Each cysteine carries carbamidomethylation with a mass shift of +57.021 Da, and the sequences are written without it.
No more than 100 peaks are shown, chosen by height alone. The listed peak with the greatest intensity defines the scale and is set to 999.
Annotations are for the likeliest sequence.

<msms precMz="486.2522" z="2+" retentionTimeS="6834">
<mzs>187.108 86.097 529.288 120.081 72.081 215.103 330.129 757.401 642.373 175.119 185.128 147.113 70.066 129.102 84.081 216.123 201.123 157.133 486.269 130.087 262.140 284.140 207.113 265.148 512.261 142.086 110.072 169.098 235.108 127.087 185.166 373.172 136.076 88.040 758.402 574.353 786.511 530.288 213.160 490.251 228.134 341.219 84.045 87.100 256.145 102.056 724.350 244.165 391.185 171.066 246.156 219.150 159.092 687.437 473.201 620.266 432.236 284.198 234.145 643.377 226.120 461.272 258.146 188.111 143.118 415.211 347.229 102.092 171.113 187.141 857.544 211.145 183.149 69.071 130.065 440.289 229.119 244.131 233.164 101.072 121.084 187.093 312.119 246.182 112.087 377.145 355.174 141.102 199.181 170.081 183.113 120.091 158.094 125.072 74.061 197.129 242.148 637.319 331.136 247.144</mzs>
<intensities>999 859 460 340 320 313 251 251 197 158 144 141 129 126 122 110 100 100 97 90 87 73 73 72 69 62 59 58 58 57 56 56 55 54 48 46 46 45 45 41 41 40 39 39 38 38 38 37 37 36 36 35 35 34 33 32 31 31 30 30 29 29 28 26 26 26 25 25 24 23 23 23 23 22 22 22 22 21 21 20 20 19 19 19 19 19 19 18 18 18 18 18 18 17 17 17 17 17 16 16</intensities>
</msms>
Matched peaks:
* 175.119 = y1
* 246.156 = y2
* 432.236 = y3
* 529.288 = y4
* 265.148 = y4++
* 642.373 = y5
* 757.401 = y6
* 215.103 = b2
* 330.129 = b3
* 158.094 = y1-NH3
* 415.211 = y3-NH3
* 512.261 = y4-NH3
* 312.119 = b3-H2O
* 88.040 = a1
* 187.108 = a2
* 183.149 = int. LP-CO
* 201.123 = int. DL-CO
* 211.145 = int. LP
* 229.119 = int. DL
* 256.145 = int. PW-CO
* 284.140 = int. PW
* 70.066 = immonium P
* 72.081 = immonium V
* 86.097 = immonium L/I
* 112.087 = immonium R-NH3
* 159.092 = immonium W
* 87.100 = immonium L/I 13C
* 188.111 = a2 13C
* 331.136 = b3 13C
* 530.288 = y4 13C
* 643.377 = y5 13C
* 758.402 = y6 13C
Match: DVDLPWAR
Posterior probability: 99%
Runners-up: none close
Modified residues: none
Elemental formula: C44H66N12O13
Calculated monoisotopic mass: 970.4872 Da
Mass error: +2.7 ppm
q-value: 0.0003
Species: Caenorhabditis elegans
Residues the ladder does not order: D1-V2

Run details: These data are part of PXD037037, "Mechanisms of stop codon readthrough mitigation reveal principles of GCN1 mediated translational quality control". The study's record names Caenorhabditis elegans and Homo sapiens. Proteins were digested with trypsin. The instrument was Q Exactive HF, and the fragmentation method was HCD.